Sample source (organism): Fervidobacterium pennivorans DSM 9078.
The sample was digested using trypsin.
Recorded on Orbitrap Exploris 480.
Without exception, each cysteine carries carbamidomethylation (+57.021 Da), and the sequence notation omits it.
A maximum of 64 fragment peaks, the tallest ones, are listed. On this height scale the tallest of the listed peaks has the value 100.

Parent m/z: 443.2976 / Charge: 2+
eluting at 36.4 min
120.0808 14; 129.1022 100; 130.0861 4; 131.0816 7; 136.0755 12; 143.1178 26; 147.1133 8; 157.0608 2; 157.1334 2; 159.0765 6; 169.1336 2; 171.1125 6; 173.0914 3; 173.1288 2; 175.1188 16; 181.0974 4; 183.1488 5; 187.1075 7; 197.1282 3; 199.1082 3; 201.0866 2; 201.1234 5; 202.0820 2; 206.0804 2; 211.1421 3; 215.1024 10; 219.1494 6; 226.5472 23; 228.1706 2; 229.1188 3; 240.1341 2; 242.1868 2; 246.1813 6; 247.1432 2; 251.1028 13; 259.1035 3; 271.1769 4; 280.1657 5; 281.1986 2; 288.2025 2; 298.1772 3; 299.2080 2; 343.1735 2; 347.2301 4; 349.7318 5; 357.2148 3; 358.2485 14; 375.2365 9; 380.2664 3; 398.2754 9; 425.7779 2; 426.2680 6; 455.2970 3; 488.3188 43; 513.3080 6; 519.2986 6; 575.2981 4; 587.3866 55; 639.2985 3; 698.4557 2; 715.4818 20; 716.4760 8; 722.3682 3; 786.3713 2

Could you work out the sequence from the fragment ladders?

From precursor m/z 443.2976 and charge 2+, the neutral mass comes to 884.581 Da.

Beginning at water plus a proton (19.018), read the y ions from the C-terminus:
y1 175.1188: +156.1010 = R
y2 288.2025: +113.0837 = L/I
y3 375.2365: +87.0340 = S
y4 488.3188: +113.0823 = L/I
y5 587.3866: +99.0678 = V
y6 715.4818: +128.0952 = K
Delta (MH+ - last y): 170.11 = tentatively A + V, or G + L/I, order unknown

b ions in order from the N-terminus, measured from a proton (1.007):
b2 171.1125: +170.1052 = tentatively A + V, or G + L/I, order unknown
b3 299.2080: +128.0955 = K
b4 398.2754: +99.0674 = V

So far the sequence reads {170.1052}KVLSLR, with masses in place of the unread parts. L stands for leucine or isoleucine, which have the same mass.

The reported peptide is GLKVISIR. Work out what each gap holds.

Gap 170.1052 -> GL (170.106)
The peptide's calculated mass is 884.581 Da.

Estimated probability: 0.99
Explained peaks:
143.1178 → a(2)
171.1125 → b(2)
173.1288 → internal IS-28
175.1188 → y(1)
201.1234 → internal IS
228.1706 → internal KV
242.1868 → internal LK
271.1769 → y(2)-17
281.1986 → b(3)-18
288.2025 → y(2)
299.2080 → b(3)
349.7318 → y(6)-17(2+)
358.2485 → y(6)(2+)
375.2365 → y(3)
380.2664 → b(4)-18
398.2754 → b(4)
488.3188 → y(4)
587.3866 → y(5)
698.4557 → y(6)-17
715.4818 → y(6)